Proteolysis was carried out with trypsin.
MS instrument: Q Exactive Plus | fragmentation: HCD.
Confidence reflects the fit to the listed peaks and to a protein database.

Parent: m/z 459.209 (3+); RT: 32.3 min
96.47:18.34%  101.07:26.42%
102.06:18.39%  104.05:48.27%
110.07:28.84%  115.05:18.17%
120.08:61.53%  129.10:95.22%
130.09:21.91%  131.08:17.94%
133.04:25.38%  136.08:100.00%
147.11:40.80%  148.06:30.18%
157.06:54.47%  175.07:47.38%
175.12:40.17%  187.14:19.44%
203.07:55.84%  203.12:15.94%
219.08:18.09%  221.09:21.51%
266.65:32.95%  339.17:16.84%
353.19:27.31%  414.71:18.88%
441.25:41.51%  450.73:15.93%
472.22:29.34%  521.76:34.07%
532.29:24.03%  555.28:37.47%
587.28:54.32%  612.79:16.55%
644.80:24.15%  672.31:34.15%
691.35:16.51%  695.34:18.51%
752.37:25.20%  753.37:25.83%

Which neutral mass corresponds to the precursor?
It is 1374.605 Da, since (m/z − 1.00728) × 3 gives that value.

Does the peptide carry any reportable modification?
Yes, the following: oxidation on M10.

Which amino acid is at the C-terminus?
R, that is, arginine.

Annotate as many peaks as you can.
y1 +R	175.12
y6^2+	414.71
y7^2+ +D	472.22
y8^2+ +V	521.76
y9^2+ +M	587.28
y10^2+ +D	644.80
b2 +SD	203.07
y9-CH4SO^2+	555.28
y10-CH4SO^2+	612.79
a2	175.07
Q immonium	101.07
M immonium	104.05
H immonium	110.07

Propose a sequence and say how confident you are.
SDMVDHQQLM(ox)R
Estimated confidence: 99%

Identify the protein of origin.
Protein CBR-RME-1 (L3Y34_008502, A0AAE9F0V5, Caenorhabditis briggsae), residues 457 to 467; number of other genes with the same peptide: 2.

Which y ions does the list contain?
y1, y6, y7, y8, y9 and y10.